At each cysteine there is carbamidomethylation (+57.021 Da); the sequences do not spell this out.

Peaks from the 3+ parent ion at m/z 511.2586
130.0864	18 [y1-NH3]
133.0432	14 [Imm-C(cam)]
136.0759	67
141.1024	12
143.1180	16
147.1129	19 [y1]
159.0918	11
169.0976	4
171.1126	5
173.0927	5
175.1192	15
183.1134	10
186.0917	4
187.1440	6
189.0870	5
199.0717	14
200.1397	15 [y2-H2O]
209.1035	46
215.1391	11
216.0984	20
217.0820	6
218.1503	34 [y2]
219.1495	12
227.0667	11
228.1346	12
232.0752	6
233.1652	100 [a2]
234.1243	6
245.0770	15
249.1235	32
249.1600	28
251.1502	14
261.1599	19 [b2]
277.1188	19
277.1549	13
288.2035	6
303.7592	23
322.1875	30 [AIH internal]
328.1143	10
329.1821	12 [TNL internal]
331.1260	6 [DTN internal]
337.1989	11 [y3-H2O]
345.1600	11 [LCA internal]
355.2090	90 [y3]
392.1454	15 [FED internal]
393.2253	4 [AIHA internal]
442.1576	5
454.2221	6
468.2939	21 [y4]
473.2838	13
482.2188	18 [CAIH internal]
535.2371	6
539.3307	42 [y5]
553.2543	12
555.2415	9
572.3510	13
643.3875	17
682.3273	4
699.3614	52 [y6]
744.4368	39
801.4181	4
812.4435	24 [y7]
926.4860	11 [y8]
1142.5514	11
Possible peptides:
1. LFEDTNLCAIHAK, probability 0.99
PTMs: only the fixed ones | Precursor error: +2.5 ppm | Intensity explained: 48% | Bonds covered: 9 of 12 | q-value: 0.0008 | Specificity: one end was not made by the enzyme | Stretches of unproven order: L1-F2, E3-T5

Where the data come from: The sample was sourced from Equus caballus. Conditions of this sample: material: dental pulp of cheek tooth; extract: guanidine hydrochloride extract. Cleaved with trypsin. Data were collected on Q Exactive HF.